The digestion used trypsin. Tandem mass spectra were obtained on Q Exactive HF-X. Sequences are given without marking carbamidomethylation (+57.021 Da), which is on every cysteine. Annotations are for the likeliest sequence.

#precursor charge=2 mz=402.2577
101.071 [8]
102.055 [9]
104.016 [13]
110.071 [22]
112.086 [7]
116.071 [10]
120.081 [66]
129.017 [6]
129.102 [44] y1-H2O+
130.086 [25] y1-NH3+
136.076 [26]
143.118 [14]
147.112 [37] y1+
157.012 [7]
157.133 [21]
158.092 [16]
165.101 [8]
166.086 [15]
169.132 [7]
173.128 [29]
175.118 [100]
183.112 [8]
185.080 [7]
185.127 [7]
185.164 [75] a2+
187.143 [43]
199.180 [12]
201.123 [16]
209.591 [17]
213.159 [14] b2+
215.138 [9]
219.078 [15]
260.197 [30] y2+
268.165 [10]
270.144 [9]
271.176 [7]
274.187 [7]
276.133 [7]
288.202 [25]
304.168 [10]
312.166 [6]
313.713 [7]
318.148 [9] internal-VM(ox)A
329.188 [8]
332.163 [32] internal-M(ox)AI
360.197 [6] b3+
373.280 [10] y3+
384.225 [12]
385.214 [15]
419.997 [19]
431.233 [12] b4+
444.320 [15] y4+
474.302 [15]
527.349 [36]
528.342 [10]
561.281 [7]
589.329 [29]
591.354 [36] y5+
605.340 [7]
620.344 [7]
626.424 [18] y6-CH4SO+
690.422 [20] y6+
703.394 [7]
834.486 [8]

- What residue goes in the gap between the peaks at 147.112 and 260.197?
  The step is 113.085; leucine or isoleucine (L/I) has residue mass 113.084 and matches it.

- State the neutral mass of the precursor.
  First m/z − 1.00728, then × 2: 802.501 Da.

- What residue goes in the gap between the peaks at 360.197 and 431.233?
  gap=71.036; residue=alanine (A); residue mass=71.037

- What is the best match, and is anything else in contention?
  1. LVM(ox)AIIK, 0.98

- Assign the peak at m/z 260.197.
  The annotation at m/z 260.197 is y2+, which stands for the last 2 residues (IK), charge 1+.

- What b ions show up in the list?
  b2, b3 and b4.